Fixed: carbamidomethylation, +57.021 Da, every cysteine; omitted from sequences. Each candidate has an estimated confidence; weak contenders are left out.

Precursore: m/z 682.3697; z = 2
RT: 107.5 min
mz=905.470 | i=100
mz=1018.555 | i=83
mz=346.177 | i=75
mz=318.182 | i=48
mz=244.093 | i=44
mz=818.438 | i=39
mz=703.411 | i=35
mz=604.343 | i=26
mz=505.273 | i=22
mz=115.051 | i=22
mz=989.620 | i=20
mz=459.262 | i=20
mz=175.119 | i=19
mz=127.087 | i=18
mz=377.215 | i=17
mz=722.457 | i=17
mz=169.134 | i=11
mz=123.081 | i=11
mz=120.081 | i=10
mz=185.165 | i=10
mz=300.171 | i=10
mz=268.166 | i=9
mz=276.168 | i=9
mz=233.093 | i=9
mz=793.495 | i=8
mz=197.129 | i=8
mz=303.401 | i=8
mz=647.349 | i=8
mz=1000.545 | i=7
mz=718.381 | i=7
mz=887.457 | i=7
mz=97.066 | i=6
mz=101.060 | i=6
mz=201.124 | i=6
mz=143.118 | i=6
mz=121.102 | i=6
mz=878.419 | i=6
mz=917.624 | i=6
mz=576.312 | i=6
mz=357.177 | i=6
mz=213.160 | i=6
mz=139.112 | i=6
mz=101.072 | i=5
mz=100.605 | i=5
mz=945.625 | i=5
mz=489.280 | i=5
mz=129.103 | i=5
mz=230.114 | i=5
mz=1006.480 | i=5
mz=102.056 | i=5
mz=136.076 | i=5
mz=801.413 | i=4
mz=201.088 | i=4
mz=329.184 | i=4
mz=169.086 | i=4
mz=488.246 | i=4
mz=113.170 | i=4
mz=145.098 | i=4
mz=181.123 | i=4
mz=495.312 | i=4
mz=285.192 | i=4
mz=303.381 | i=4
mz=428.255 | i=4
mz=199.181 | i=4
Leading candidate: (+27.99)-FGILSDVVQTTR (prob. 85%)
Modified residues: formylation on the N-terminus | Chemical formula: C60H98N16O20 | Monoisotopic mass: 1362.7143 Da | Error: +7.7 ppm | Backbone bonds with an ion: 10 of 11 | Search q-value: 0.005 | Observed mass: 1362.725 Da | Residues the ladder does not order: F1-G2
Peak annotations: imm. Q (101.072), imm. F (120.081), y1 (175.119), LS internal (201.124), QT internal (230.114), b2 (233.093), y2 (276.168), a3 (318.182), VQT internal (329.184), b3 (346.177), y3 (377.215), VVQT internal (428.255), b4 (459.262), y4-NH3 (488.246), y4 (505.273), y5 (604.343), y6 (703.411), y7-NH3 (801.413), y7 (818.438), y8-H2O (887.457), y8 (905.470), y9-H2O (1000.545), y9 (1018.555)

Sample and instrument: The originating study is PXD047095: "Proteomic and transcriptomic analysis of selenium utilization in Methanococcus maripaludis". The sample was obtained from Methanococcus maripaludis. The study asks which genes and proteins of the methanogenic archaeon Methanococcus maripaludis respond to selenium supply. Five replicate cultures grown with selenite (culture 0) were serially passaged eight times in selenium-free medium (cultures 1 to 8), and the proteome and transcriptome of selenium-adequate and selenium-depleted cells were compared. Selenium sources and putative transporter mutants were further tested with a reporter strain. Proteolytic enzyme: trypsin. Recorded with HCD fragmentation (instrument: Q Exactive).